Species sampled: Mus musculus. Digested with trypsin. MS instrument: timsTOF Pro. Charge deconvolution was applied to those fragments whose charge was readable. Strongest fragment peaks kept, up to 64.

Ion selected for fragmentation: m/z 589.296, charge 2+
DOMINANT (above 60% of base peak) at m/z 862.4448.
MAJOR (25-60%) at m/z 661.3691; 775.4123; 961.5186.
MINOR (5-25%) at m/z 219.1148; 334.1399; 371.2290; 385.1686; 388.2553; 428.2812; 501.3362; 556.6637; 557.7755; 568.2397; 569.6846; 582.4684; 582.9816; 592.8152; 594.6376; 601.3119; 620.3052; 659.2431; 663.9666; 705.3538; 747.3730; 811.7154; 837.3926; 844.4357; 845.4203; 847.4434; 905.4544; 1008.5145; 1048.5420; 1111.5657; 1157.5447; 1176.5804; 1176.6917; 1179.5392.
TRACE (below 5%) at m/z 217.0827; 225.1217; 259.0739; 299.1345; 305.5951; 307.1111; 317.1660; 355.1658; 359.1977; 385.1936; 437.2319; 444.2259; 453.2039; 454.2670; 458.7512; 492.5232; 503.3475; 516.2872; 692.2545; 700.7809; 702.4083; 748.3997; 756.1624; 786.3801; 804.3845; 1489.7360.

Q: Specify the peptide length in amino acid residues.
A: A total of 10 residues.

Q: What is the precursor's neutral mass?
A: 1176.577 Da = 2 × (m/z − 1.00728).

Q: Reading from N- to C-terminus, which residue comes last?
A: K (lysine).

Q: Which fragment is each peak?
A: y3 at 388.2553 | y4 at 501.3362 | y5 at 661.3691 | y6 at 775.4123 | y7 at 862.4448 | y8 at 961.5186 | y9 at 1048.5420 | b2 at 217.0827 | y3-NH3 at 371.2290 | y7-H2O at 844.4357 | y7-NH3 at 845.4203 | b4-H2O at 385.1686 | b6-H2O at 659.2431

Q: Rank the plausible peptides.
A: {"ESVSNC[+57.0215]IQLK": "confident"}

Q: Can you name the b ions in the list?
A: b2.

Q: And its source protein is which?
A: Malignant T-cell-amplified sequence 2 (Mcts2, Q9CQ21), residues 9 to 18.